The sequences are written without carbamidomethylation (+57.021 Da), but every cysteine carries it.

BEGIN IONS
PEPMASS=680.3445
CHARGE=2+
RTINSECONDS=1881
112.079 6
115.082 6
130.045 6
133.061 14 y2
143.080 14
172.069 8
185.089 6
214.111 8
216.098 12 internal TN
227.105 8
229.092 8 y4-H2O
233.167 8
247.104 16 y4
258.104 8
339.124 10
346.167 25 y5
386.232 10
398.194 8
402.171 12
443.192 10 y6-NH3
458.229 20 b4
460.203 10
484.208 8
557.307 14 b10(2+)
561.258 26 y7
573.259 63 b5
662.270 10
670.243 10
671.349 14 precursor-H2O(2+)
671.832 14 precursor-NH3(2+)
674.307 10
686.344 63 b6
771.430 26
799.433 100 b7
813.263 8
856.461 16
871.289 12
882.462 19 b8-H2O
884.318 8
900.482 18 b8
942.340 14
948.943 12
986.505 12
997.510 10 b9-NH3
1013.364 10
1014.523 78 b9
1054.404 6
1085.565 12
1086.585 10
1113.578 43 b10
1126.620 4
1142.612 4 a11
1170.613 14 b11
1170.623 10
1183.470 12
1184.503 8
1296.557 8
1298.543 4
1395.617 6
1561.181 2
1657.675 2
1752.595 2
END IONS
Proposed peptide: RSVDDLITNVGGGG
Chance of being right: 99%
Also possible: nothing close
PTMs: none; Intensity explained: 61%; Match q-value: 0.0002; Peptide ends: one end was not made by the enzyme; Order taken from the database: R1-D4

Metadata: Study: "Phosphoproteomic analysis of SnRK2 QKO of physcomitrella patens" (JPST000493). Recorded for this sample: organism: Physcomitrella patens. The proteins underwent trypsin digestion. The experiment used TripleTOF 5600 as its mass spectrometer.